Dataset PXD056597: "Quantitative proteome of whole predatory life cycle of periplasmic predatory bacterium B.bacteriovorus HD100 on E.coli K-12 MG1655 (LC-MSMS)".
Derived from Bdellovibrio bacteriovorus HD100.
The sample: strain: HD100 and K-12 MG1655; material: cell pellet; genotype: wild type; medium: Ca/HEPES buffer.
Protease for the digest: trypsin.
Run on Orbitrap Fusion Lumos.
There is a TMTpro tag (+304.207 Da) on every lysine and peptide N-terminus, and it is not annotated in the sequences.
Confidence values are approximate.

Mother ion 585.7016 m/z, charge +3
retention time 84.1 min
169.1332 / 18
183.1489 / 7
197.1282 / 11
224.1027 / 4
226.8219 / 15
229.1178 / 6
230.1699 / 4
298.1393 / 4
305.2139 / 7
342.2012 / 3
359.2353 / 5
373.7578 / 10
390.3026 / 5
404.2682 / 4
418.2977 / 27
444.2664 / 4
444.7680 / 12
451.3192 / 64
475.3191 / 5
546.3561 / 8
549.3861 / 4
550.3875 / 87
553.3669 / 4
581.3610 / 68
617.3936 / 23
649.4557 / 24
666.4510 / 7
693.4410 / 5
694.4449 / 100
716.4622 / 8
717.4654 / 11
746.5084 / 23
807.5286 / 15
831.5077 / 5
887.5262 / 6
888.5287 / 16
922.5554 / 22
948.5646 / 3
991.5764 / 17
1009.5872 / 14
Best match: LYLIDSPVVK - 0.99
Mods: only the fixed ones | Mass error: -0.5 ppm | Intensity explained: 78% | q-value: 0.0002 | From protein: Isoleucine--tRNA ligase (ileS, Q6MKX0) | Protein positions: 628-637 | Observed mass: 1754.083 Da | Order not shown by the fragments: none
Annotation: 451.3192 -> y1, 550.3875 -> y2, 649.4557 -> y3, 746.5084 -> y4, 373.7578 -> y4++, 948.5646 -> y6, 418.2977 -> b1, 581.3610 -> b2, 694.4449 -> b3, 807.5286 -> b4, 922.5554 -> b5, 1009.5872 -> b6, 991.5764 -> b6-H2O, 390.3026 -> a1, 553.3669 -> a2, 666.4510 -> a3, 169.1332 -> internal PV-CO, 197.1282 -> internal PV, 229.1178 -> internal ID, 342.2012 -> internal LID, 305.2139 -> intact tag